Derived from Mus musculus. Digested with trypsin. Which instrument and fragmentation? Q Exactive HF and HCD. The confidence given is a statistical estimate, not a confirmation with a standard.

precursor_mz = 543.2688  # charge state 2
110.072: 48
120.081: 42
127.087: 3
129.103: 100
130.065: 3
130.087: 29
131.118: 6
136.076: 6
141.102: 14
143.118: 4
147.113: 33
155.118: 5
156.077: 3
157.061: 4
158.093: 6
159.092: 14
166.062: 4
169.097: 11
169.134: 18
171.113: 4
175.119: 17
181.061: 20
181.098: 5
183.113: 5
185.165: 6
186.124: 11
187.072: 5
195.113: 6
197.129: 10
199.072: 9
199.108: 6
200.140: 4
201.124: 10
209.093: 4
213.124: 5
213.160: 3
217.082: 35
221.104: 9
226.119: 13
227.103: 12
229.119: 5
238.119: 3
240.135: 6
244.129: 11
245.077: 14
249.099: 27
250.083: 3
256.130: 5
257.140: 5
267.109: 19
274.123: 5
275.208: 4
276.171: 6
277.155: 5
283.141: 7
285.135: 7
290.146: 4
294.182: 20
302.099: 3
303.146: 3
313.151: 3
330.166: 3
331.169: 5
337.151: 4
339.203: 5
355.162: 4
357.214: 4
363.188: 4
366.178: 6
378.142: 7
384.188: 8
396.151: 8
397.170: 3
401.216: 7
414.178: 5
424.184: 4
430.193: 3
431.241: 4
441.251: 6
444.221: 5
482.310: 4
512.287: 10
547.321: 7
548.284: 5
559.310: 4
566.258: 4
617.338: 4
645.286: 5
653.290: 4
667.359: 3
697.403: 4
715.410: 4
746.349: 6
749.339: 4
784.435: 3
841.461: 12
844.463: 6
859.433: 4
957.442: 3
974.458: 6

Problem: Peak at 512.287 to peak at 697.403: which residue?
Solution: The step is 185.116; lysine (K) with carbamidomethylation has residue mass 185.116 and matches it.

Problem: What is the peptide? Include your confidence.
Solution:
  DEGSK[Carbamidomethyl]AFFK	fairly confident, 90%

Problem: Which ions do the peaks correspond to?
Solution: y1-H2O = 129.103; immonium F = 120.081; a2 = 217.082; y1 = 147.113; y1-NH3 = 130.087; y2 = 294.182; b2 = 245.077; y7 = 841.461; y4 = 512.287; internal GSK[Carbamidomethyl]A = 401.216; y3 = 441.251; y2-H2O = 276.171; y2-NH3 = 277.155; b6 = 645.286; y5 = 697.403; b3 = 302.099; y6 = 784.435

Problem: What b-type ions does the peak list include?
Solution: b2, b3 and b6.

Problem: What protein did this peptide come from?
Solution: ADP/ATP translocase 2 (Slc25a5, P51881), residues 264 to 272.

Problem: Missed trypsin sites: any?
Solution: None.

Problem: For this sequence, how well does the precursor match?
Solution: m/z calculated: 543.2667. Resulting error: +3.8 ppm.